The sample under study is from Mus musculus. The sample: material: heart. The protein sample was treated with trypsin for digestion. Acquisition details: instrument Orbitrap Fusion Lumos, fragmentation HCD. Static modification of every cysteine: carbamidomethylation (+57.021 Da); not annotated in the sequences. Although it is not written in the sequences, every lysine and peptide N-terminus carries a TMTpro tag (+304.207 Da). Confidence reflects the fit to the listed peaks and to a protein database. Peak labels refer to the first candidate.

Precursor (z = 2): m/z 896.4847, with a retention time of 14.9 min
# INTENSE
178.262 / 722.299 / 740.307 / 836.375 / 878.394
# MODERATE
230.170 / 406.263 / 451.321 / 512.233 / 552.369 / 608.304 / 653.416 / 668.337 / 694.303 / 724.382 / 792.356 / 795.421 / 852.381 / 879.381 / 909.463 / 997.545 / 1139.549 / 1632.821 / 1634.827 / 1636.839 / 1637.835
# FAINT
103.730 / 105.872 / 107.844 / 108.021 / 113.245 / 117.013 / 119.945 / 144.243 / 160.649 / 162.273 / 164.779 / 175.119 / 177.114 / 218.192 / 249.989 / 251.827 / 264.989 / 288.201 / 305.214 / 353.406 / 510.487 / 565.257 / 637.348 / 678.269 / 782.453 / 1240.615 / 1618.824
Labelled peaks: {"451.321": "y1 +K", "552.369": "y2 +T", "653.416": "y3 +T", "782.453": "y4 +E", "997.545": "y6 +NT", "406.263": "b1 +T", "637.348": "b4 +SSG", "724.382": "b5 +S", "795.421": "b6 +A", "909.463": "b7 +N", "1139.549": "b9 +TE", "305.214": "cleaved tag"}
First choice: TSSGSANTETTK
Reliability: 0.99
PTMs: only the fixed ones
Bond coverage: 9 of 11
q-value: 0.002
Observed mass: 1790.955 Da
Cleavage: one end was not made by the enzyme
Stretches of unproven order: S2-G4